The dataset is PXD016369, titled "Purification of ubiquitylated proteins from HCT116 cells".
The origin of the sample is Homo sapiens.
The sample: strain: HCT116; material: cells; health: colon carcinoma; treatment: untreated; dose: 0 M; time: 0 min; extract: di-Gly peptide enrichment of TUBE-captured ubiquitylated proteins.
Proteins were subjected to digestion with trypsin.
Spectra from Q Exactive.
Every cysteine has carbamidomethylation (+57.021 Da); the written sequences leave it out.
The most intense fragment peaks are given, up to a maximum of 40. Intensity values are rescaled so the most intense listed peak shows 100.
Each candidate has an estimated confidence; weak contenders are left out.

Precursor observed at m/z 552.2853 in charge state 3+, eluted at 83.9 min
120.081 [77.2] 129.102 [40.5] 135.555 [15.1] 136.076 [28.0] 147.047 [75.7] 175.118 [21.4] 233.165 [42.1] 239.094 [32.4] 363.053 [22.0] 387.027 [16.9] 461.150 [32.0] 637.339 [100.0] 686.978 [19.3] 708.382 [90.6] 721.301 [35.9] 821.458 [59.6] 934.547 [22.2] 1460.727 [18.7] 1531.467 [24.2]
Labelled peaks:
175.118: y(1)
637.339: y(4)
708.382: y(5)
821.458: y(6)
934.547: y(7)
721.301: b(6)
233.165: a(2)
461.150: internal DSEE
120.081: imm. F
136.076: imm. Y
Putative peptide: IFDSEEILAGYK[+114.0429]R
Estimated confidence: 90%
Modifications: a diglycine remnant of ubiquitin on K12 | Molecular formula: C74H115N19O24 | Mass error: -1.3 ppm | Intensity explained: 66% | Cleavages seen: 5 of 12 | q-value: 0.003 | Species: Homo sapiens